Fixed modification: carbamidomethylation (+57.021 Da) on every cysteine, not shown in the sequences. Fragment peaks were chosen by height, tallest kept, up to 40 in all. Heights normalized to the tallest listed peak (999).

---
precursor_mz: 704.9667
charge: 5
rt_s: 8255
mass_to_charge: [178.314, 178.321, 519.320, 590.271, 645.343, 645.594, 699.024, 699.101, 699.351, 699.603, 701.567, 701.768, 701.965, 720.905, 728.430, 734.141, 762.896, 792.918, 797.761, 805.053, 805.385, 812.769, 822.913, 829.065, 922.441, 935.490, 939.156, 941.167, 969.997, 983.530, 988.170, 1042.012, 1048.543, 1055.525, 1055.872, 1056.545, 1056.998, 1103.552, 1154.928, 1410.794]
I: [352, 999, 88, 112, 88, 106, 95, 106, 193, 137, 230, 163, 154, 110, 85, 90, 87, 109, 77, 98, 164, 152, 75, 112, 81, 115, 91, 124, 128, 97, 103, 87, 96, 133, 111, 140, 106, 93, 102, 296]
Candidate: KLTNSLAPLVADAESTHGDLLDRLTADIGCTPR
Conf.: very likely
PTMs: only the fixed ones
Precursor error: -0.6 ppm
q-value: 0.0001
Neutral mass: 3519.797 Da
Stretches of unproven order: K1-A7, P8-V10, D12-E14, S15-D19, L20-R23, L24-I28, G29-C30, T31-R33
What each peak is: b10(2+) at 519.320, y5 at 590.271, p-NH3(5+) at 701.567, p-NH3(5+) isotope at 701.768, p-NH3(5+) 2nd isotope at 701.965, c14(2+) at 720.905, b7 at 728.430, z14(2+) at 792.918, y22(3+) at 805.053, y22(3+) isotope at 805.385, c28(3+) at 983.530, c30(3+) at 1055.872, y10 at 1103.552

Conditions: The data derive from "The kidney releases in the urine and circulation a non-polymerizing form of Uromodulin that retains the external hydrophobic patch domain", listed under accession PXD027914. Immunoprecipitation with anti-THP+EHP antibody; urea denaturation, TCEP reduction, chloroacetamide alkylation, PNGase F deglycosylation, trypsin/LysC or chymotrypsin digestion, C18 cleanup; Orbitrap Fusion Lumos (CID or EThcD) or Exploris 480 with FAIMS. Proteolysis: trypsin. The peptide ions were fragmented by EThcD.